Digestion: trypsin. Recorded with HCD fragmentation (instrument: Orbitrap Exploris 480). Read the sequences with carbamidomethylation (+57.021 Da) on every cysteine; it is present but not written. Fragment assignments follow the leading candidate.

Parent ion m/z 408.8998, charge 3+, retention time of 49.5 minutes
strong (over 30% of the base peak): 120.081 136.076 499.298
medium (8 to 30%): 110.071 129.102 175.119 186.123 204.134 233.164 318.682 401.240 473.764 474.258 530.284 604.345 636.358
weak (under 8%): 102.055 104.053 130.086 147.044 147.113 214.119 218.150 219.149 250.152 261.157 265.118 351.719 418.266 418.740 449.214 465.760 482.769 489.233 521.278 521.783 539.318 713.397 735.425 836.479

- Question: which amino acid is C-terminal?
  Arginine [R].

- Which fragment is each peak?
  175.119 = y1+; 499.298 = y4+; 250.152 = y4++; 636.358 = y5+; 318.682 = y5++; 735.425 = y6+; 836.479 = y7+; 418.740 = y7++; 482.769 = y8++; 261.157 = b2+; 473.764 = y8-H2O++; 474.258 = y8-NH3++; 233.164 = a2+; 110.071 = imm. H; 120.081 = imm. F

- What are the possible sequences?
  1) FLQTVHPLNR 0.99

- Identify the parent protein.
  Glycerol-3-phosphate dehydrogenase (DWX27_18830, A0AAQ0LKE1, Bacteroides intestinalis), residues 228 to 237 (shared; other genes: 2).